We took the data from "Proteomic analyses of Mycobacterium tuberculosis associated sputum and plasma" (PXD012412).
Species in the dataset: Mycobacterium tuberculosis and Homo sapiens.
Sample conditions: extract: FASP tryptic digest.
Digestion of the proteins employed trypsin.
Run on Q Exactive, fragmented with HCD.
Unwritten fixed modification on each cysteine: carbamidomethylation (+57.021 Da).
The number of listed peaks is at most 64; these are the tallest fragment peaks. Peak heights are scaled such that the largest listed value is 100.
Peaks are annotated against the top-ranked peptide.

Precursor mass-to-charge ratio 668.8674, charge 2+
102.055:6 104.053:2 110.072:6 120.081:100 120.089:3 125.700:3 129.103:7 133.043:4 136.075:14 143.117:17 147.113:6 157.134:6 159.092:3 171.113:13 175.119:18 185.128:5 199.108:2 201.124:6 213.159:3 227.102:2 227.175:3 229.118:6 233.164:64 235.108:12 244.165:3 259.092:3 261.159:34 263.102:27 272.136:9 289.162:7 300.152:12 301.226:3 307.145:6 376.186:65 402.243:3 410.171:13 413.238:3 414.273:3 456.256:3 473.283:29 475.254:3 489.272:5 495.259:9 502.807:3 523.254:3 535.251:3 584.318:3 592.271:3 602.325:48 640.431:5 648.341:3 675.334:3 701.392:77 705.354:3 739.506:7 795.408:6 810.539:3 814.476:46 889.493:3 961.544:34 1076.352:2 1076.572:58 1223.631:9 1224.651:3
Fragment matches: y1+ (175.119), y2+ (289.162), y3+ (402.243), y4+ (473.283), y5+ (602.325), y6+ (701.392), y7+ (814.476), y8+ (961.544), y9+ (1076.572), y10+ (1223.631), b2+ (261.159), b3+ (376.186), b4+ (523.254), y2-NH3+ (272.136), y4-NH3+ (456.256), y5-H2O+ (584.318), a2+ (233.164), a4+ (495.259), int(AI-CO) (157.134), int(AI) (185.128), int(VE-CO) (201.124), int(LV) (213.159), int(VE) (229.118), int(FD-CO) (235.108), int(FD) (263.102), int(VEA) (300.152), int(FDF) (410.171), int(LVEA) (413.238), int(DFLV) (475.254), int(FLVE) (489.272), Imm-E (102.055), Imm-F (120.081)
Match: LFDFLVEAINR (confident)
Modifications: none; Monoisotopic mass: 1335.7187 Da; Mass error: +1.2 ppm; Bonds covered: 10 of 10; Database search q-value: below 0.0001; Source protein: Unconventional myosin-If (MYO1F, O00160); Location: 361-371; Measured neutral mass: 1335.720 Da